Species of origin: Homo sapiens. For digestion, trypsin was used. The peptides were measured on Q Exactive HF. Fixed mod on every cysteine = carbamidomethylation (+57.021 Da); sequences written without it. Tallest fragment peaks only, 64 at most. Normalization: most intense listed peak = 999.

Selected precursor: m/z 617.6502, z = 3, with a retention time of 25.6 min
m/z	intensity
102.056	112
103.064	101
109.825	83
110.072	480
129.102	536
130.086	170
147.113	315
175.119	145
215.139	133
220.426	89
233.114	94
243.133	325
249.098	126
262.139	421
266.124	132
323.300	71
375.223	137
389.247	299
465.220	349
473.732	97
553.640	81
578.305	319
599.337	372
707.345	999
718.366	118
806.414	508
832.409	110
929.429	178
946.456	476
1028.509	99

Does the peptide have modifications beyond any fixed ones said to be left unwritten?
No modification to report.

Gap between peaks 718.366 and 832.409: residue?
Difference 114.043, in line with asparagine (N) (residue mass 114.043).

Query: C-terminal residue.
K = lysine.

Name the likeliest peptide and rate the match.
HQQALEVVNNNEEKAK [99%]

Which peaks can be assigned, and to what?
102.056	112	imm E
103.064	101	?
109.825	83	?
110.072	480	imm H
129.102	536	y1-H2O
130.086	170	y1-NH3
147.113	315	y1
175.119	145	?
215.139	133	int. LE-CO
220.426	89	?
233.114	94	b4 2+
243.133	325	int. LE
249.098	126	b2-NH3
262.139	421	?
266.124	132	b2
323.300	71	?
375.223	137	?
389.247	299	?
465.220	349	b4
473.732	97	y8 2+
553.640	81	?
578.305	319	b5
599.337	372	?
707.345	999	b6
718.366	118	y6
806.414	508	b7
832.409	110	y7
929.429	178	y8-NH3
946.456	476	y8
1028.509	99	?

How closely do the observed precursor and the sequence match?
The error is +0.3 ppm relative to the theoretical m/z of 617.6500.

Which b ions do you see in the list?
b2, b4, b5, b6 and b7.

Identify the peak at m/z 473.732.
The ion at m/z 473.732 is y8 2+, corresponding to the last 8 residues (NNNEEKAK), charge 2+.